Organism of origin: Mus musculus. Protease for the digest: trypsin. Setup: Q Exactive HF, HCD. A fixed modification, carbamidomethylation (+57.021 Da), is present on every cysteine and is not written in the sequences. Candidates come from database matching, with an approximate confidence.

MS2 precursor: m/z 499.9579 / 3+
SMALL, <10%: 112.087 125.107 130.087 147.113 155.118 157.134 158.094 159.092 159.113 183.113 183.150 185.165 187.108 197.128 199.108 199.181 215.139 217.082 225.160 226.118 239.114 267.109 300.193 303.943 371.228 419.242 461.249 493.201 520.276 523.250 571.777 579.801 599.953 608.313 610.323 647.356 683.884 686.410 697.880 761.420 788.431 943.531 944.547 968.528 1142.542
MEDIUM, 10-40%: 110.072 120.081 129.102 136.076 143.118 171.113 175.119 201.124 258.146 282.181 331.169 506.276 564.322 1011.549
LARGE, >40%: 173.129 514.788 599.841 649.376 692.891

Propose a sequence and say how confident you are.
LSVAVPQRVELMR (high, 99%)

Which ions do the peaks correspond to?
112.087 [imm(R-NH3)], 143.118 [internal VA-CO], 158.094 [y(1)-NH3], 159.113 [internal SV-CO], 171.113 [internal VA], 173.129 [a(2)], 175.119 [y(1)], 183.113 [b(2)-H2O], 187.108 [internal SV], 197.128 [internal VP], 201.124 [b(2)], 226.118 [internal PQ], 258.146 [internal SVA], 282.181 [b(3)-H2O], 300.193 [b(3)], 371.228 [b(4)], 419.242 [y(3)], 506.276 [y(8)-NH3 2+], 514.788 [y(8) 2+], 564.322 [y(9) 2+], 599.841 [y(10) 2+], 647.356 [y(5)], 649.376 [y(11) 2+], 683.884 [y(12)-H2O 2+], 692.891 [y(12) 2+], 1011.549 [y(8)-NH3]

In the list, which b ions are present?
b2, b3 and b4.